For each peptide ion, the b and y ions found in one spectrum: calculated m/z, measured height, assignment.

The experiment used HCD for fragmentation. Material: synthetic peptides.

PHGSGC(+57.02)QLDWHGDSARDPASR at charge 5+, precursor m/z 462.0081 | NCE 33
[
735.329 | 14 y13(2+)
724.294 | 10 b13(2+)
724.283 | 10 b7
677.816 | 15 y12(2+)
643.287 | 2 y17(3+)
596.225 | 13 b6
584.776 | 64 y11(2+)
545.268 | 4 y5
528.250 | 23 y14(3+)
516.247 | 96 y10(2+)
490.555 | 37 y13(3+)
487.736 | 7 y9(2+)
452.213 | 31 y12(3+)
436.194 | 34 b5
430.241 | 100 y4
419.187 | 3 b8(2+)
390.187 | 71 y11(3+)
386.707 | 3 y7(2+)
379.172 | 7 b4
362.645 | 3 b7(2+)
351.188 | 1 y6(2+)
333.188 | 2 y3
298.616 | 6 b6(2+)
292.140 | 5 b3
262.151 | 1 y2
235.119 | 28 b2
218.601 | 4 b5(2+)
215.624 | 1 y4(2+)
190.090 | 2 b4(2+)
175.119 | 11 y1
]

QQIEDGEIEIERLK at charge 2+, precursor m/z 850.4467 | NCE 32
[
1443.769 | 78 y12
1330.685 | 81 y11
1201.642 | 82 y10
1086.615 | 100 y9
1029.594 | 22 y8
900.551 | 56 y7
787.467 | 60 y6
777.394 | 24 b13(2+)
665.846 | 11 y11(2+)
658.425 | 46 y5
601.325 | 9 y10(2+)
545.341 | 39 y4
543.811 | 21 y9(2+)
450.779 | 7 y7(2+)
416.298 | 30 y3
257.124 | 59 b2
147.113 | 4 y1
]

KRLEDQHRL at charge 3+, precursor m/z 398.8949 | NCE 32
[
797.390 | 6 y6
770.416 | 4 b6
668.347 | 15 y5
642.357 | 69 b5
553.320 | 31 y4
533.791 | 16 y8(2+)
527.330 | 21 b4
425.262 | 100 y3
334.677 | 5 y5(2+)
321.682 | 18 b5(2+)
288.203 | 56 y2
285.203 | 12 b2
264.169 | 4 b4(2+)
213.135 | 37 y3(2+)
132.102 | 3 y1
]